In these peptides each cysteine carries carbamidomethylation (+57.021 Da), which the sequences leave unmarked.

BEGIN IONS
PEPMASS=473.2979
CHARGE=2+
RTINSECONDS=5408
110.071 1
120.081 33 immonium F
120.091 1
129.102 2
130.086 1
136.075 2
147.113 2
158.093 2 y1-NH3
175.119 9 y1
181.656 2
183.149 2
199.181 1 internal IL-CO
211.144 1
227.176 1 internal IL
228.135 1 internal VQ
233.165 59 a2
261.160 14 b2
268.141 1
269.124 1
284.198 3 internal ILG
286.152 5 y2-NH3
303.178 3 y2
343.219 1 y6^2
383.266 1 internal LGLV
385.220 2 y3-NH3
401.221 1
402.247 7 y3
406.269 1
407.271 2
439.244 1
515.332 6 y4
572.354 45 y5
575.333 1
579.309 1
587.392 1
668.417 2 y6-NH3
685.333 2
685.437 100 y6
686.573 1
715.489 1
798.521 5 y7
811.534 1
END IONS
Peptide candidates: {"FILGLVQR": 0.99}
Mods: none
Chemical formula: C45H76N12O10
Monoisotopic mass: 944.5807 Da
Error: +0.5 ppm
Protein: ECF RNA polymerase sigma factor SigJ (sigJ, L0TCG5)
Species: Mycobacterium tuberculosis
Observed mass: 944.581 Da
Residues the ladder does not order: none

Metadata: Species: Mycobacterium tuberculosis H37Rv. Proteolysis was carried out with trypsin. The instrument in this experiment was Orbitrap Eclipse.